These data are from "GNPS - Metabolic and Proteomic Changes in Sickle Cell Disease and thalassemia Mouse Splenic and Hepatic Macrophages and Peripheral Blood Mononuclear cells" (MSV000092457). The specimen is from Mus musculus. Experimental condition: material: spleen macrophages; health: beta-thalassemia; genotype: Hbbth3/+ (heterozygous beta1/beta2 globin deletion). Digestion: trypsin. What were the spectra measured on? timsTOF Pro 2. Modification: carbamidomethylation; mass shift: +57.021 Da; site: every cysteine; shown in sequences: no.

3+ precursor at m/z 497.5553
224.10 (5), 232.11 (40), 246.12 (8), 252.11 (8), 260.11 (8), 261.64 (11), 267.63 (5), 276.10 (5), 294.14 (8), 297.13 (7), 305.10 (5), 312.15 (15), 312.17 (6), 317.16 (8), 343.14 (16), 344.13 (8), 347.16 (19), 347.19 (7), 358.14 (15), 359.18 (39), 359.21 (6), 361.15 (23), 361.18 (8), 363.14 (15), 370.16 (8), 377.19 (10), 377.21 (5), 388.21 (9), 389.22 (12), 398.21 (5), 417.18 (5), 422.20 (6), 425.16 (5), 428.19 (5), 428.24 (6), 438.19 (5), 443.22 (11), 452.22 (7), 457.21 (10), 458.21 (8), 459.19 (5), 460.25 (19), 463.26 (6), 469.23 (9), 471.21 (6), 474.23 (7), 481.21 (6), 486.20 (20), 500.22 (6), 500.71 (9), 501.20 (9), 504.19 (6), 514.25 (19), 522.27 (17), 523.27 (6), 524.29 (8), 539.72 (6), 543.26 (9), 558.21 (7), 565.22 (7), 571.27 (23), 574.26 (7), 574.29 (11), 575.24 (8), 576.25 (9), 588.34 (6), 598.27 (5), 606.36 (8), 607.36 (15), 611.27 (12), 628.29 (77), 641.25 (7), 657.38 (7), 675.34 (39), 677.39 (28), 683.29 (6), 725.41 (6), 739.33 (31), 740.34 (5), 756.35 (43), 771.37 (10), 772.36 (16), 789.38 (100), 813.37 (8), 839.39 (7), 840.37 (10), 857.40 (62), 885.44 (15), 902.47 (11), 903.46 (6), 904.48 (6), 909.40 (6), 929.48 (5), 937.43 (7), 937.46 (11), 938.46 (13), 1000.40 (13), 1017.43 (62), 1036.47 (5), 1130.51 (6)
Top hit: CVTLCTQGGHW(+15.99)R
Match probability: 0.75
Precursor neutral mass: 1489.644 Da
Assignments: 377.19 is y2 +W(+15.99)R | 514.25 is y3 +H | 571.27 is y4 +G | 628.29 is y5 +G | 756.35 is y6 +Q | 857.40 is y7 +T | 1017.43 is y8 +C | 1130.51 is y9 +L | 260.11 is b2 +CV | 361.15 is b3 +T | 474.23 is b4 +L | 359.18 is y2-H2O | 611.27 is y5-NH3 | 739.33 is y6-NH3 | 370.16 is y6-NH3^2+ | 839.39 is y7-H2O | 840.37 is y7-NH3 | 1000.40 is y8-NH3 | 500.22 is y8-H2O^2+ | 500.71 is y8-NH3^2+ | 343.14 is b3-H2O | 232.11 is a2 | 252.11 is int(GGH)